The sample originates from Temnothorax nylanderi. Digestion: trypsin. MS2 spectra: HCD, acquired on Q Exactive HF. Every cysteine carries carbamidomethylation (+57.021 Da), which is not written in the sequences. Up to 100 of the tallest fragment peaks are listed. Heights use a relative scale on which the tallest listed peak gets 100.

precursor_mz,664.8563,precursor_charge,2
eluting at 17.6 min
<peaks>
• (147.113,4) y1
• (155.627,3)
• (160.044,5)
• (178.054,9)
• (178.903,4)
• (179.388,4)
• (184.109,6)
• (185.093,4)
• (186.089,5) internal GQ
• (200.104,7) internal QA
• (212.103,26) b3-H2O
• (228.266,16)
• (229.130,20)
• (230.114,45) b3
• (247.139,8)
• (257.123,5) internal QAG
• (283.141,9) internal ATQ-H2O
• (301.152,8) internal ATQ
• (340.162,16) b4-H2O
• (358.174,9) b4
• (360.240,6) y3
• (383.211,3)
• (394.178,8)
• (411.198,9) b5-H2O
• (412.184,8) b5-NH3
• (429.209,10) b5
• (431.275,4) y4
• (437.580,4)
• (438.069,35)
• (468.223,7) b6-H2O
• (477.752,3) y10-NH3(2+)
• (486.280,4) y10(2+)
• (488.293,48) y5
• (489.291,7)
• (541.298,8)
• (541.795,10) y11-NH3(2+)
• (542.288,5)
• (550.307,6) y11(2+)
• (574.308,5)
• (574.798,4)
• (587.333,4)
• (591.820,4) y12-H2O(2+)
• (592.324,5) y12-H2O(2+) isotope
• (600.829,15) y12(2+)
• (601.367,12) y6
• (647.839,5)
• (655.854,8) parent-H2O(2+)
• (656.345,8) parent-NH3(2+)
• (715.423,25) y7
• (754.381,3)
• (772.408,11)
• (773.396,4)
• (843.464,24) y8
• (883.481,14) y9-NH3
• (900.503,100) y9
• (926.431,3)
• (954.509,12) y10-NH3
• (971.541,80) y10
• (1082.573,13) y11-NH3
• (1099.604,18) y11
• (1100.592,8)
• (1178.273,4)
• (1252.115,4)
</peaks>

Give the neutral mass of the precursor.
A neutral mass of 1327.698 Da follows from (m/z − 1.00728) × 2.

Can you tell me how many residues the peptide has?
14 residues in total.

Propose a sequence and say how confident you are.
* GATQAGQNIGAGRK	very strong

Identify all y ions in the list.
y1, y3, y4, y5, y6, y7, y8, y9, y10, y11 and y12.

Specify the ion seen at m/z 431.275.
The annotation at m/z 431.275 is y4, which stands for the last 4 residues (AGRK), charge 1+.

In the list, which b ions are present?
b3, b4 and b5.